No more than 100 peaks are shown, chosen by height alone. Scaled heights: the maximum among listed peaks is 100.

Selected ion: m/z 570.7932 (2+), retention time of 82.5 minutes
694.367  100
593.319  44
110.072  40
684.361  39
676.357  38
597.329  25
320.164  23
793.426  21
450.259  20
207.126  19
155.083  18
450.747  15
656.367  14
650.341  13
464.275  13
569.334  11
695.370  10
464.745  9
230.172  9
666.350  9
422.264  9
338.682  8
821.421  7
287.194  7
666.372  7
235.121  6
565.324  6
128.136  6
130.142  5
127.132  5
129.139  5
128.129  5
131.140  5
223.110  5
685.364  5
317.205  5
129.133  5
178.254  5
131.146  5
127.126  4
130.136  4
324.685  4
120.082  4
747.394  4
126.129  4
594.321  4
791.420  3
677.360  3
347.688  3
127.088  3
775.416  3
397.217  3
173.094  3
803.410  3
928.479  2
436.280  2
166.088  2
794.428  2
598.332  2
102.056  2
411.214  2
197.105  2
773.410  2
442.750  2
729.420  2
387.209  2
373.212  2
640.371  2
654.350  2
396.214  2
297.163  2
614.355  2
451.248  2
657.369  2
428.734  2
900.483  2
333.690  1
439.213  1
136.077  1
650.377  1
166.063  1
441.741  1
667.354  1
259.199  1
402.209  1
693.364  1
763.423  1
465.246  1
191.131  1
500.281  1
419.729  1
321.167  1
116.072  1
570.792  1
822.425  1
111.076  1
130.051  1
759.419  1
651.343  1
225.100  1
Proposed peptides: {"[+229.1629]-GYFSHPGF": 0.99}
Mods: a TMT 6/10/11-plex tag on the N-terminus; Molecular formula: C53[13C]4H74N11[15N]O13; Theoretical neutral mass: 1139.5603 Da; Matched intensity: 44%; Bonds covered: 7 of 7; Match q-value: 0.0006; Protein's organism: Desulfitobacterium hafniense; Neutral mass: 1139.572 Da; Order not fixed by the main ion series: none
Peak assignments:
| m/z | ion |
|---|---|
| 166.09 | y1+ |
| 223.11 | y2+ |
| 320.16 | y3+ |
| 287.19 | b1+ |
| 450.26 | b2+ |
| 597.33 | b3+ |
| 684.36 | b4+ |
| 821.42 | b5+ |
| 411.21 | b5++ |
| 439.21 | y4-H2O+ |
| 666.35 | b4-H2O+ |
| 803.41 | b5-H2O+ |
| 402.21 | b5-H2O++ |
| 259.20 | a1+ |
| 422.26 | a2+ |
| 656.37 | a4+ |
| 793.43 | a5+ |
| 570.79 | prec++ |
| 110.07 | imm H |
| 120.08 | imm F |
| 136.08 | imm Y |
| 230.17 | intact tag |
| 126.13 | tag reporter |
| 127.13 | tag reporter |
| 127.13 | tag reporter |
| 128.13 | tag reporter |
| 128.14 | tag reporter |
| 129.13 | tag reporter |
| 129.14 | tag reporter |
| 130.14 | tag reporter |
| 130.14 | tag reporter |
| 131.14 | tag reporter |
| 131.15 | tag reporter |
| 111.08 | imm H isotope |
| 321.17 | y3+ isotope |
| 598.33 | b3+ isotope |
| 657.37 | a4+ isotope |
| 667.35 | b4-H2O+ isotope |
| 685.36 | b4+ isotope |
| 794.43 | a5+ isotope |
| 822.43 | b5+ isotope |

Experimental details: The specimen is from Desulfitobacterium hafniense DCB-2. Sample conditions: strain: DCB-2; material: cells; extract: OFF-Gel peptide fraction; fraction: 09. Digestion of the proteins employed trypsin. Spectra were recorded on Orbitrap Fusion Lumos using HCD fragmentation.